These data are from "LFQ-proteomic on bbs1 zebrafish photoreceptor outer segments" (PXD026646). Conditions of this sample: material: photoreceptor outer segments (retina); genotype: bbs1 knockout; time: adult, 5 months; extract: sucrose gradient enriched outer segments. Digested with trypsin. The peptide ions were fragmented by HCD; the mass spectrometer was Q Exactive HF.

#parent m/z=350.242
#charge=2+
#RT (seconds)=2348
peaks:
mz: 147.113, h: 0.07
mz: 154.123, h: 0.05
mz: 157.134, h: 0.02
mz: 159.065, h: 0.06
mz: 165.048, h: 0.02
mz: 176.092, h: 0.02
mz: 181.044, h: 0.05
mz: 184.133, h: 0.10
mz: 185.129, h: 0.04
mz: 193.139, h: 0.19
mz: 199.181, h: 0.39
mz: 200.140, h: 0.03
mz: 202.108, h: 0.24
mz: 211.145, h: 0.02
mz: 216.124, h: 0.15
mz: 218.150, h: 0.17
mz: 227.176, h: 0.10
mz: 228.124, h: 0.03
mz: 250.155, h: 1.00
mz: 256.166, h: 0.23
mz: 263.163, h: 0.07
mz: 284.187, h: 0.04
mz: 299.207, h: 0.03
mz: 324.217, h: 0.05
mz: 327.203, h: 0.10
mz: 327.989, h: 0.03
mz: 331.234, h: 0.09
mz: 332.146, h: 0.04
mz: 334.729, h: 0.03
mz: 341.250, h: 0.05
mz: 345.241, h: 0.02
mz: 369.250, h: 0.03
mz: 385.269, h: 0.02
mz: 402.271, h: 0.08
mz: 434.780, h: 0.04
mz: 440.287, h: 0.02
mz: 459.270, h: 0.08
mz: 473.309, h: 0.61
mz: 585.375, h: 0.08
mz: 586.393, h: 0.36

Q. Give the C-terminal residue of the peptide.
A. Lysine (K).

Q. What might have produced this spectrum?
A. ILAALAK
Probability: 99%

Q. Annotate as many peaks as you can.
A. {"y1": 147.113, "y2": 218.150, "y3": 331.234, "y4": 402.271, "y5": 473.309, "y6": 586.393, "b2": 227.176, "b4": 369.250, "y2-H2O": 200.140, "a2": 199.181, "internal-LAA": 256.166, "internal-AALA": 327.203}

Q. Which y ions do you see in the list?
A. y1, y2, y3, y4, y5 and y6.

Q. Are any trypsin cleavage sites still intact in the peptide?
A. Count: 0.

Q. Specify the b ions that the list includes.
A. b2 and b4.